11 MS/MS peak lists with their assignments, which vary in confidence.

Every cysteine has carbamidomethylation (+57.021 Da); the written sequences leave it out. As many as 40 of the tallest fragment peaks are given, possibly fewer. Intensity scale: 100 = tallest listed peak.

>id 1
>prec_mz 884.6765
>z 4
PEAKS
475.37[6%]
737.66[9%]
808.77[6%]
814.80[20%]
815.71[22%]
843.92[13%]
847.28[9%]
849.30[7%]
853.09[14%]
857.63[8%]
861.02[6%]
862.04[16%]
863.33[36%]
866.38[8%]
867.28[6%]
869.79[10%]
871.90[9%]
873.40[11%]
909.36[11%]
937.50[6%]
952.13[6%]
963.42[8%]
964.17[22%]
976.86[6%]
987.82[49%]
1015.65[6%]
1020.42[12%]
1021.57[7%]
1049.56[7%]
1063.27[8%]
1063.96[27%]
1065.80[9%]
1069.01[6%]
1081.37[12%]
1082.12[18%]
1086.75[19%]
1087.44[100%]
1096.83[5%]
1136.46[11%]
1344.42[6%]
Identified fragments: none made
Call: unidentified

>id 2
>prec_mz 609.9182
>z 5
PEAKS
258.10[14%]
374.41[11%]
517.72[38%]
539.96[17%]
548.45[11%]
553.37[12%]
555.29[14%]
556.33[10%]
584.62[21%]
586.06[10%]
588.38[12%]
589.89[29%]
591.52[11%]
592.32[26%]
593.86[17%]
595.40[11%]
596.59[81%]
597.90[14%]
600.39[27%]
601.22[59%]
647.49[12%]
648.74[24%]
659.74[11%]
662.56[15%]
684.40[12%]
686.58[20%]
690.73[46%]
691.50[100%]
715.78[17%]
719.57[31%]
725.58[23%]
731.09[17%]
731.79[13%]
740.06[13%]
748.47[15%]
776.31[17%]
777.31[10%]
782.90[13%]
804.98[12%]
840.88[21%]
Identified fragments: none made
Call: no reliable match

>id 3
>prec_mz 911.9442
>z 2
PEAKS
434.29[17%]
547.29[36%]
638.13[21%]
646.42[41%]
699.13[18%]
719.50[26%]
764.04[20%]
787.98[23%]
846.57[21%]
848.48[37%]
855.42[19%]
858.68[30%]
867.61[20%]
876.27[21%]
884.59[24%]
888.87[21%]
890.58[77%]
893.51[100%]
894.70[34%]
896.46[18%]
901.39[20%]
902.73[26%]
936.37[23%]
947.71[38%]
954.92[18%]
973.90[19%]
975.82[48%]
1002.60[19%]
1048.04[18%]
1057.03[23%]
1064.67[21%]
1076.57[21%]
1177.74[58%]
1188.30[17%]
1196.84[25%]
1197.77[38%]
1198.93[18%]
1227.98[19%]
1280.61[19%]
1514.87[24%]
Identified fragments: none made
Call: not identified

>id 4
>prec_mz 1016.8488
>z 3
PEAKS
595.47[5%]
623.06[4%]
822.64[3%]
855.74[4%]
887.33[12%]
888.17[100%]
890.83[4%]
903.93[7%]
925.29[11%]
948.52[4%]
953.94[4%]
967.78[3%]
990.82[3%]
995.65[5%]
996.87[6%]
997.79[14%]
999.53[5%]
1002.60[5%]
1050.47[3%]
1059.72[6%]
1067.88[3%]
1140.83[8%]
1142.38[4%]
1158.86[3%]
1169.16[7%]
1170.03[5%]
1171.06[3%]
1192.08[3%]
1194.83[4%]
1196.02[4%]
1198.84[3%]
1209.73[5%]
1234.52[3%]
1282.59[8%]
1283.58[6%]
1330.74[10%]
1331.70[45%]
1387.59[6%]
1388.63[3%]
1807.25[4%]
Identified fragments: none made
Call: none found

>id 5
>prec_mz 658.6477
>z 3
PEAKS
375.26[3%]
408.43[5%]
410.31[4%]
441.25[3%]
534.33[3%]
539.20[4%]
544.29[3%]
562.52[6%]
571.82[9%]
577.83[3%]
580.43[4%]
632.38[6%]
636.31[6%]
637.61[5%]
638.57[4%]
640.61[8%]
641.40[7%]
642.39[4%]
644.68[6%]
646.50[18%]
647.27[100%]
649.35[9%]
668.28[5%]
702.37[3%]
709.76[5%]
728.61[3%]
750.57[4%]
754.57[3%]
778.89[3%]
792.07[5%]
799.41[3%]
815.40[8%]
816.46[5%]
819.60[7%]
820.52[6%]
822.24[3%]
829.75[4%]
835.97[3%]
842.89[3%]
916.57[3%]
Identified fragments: none made
Call: none found

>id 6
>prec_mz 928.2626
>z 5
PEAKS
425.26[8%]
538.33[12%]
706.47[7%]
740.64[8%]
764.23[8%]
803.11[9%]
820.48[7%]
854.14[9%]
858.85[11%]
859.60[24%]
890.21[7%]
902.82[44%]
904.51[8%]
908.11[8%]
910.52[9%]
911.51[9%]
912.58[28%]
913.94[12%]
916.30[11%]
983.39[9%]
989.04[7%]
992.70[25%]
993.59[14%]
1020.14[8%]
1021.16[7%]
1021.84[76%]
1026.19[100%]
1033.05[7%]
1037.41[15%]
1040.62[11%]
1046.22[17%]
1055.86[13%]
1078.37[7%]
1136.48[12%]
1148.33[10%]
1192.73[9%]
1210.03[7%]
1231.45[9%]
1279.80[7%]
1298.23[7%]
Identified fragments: none made
Call: no confident match

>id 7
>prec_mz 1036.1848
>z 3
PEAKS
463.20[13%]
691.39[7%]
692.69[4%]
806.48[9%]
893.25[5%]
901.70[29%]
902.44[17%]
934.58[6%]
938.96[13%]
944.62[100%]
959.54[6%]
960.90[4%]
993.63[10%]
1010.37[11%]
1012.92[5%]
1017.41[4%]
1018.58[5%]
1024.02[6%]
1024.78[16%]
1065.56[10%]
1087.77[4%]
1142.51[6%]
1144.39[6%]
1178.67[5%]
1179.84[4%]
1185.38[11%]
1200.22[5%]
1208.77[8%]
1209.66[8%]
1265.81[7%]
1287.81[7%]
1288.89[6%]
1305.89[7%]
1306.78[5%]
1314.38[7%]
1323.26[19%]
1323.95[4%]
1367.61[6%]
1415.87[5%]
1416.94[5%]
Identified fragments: none made
Call: none found

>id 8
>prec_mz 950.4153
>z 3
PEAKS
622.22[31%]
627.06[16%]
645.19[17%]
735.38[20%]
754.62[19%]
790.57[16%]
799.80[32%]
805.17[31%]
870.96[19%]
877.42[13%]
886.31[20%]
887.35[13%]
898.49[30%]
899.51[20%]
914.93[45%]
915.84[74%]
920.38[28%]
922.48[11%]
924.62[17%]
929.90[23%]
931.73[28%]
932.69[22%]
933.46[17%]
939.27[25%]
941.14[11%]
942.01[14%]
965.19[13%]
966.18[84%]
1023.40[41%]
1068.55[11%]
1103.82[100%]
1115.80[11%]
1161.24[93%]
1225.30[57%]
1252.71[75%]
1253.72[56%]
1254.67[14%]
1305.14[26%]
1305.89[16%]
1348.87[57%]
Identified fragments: none made
Call: no peptide assigned

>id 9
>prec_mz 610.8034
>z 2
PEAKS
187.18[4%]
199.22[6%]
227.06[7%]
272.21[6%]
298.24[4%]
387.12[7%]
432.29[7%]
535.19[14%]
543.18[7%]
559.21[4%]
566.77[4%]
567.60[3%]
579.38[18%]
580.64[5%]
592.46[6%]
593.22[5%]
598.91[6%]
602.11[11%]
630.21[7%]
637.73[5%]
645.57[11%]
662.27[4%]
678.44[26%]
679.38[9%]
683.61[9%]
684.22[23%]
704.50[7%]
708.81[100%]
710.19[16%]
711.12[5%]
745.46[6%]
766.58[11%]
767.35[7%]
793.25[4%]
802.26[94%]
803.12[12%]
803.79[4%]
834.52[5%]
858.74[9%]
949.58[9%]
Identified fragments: none made
Call: no reliable match

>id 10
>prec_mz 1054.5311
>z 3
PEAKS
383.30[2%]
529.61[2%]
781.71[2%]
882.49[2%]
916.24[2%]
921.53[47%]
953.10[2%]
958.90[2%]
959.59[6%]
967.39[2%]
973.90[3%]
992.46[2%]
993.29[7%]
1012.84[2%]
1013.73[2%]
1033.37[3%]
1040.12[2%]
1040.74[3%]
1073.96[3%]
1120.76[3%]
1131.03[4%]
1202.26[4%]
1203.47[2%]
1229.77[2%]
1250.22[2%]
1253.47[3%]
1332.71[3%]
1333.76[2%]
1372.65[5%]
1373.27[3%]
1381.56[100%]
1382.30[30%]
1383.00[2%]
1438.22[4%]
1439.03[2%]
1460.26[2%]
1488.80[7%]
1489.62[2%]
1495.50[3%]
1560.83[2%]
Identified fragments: none made
Call: not identified

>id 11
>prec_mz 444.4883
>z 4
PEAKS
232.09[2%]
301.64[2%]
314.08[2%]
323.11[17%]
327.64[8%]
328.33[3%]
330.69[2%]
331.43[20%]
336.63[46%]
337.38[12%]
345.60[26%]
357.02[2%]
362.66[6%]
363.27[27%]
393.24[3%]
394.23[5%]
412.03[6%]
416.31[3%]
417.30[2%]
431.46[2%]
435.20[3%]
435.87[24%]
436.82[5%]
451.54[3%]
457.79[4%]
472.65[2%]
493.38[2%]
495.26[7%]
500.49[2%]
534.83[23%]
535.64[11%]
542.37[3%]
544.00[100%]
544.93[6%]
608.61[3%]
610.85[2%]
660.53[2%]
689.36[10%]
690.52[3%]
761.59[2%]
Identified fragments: none made
Call: unknown

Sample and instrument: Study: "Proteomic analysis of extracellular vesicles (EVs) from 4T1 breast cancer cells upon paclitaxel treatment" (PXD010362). Biological source: Mus musculus. The mass spectrometer was LTQ Orbitrap Elite. Fragment m/z values are accurate only to about 0.5.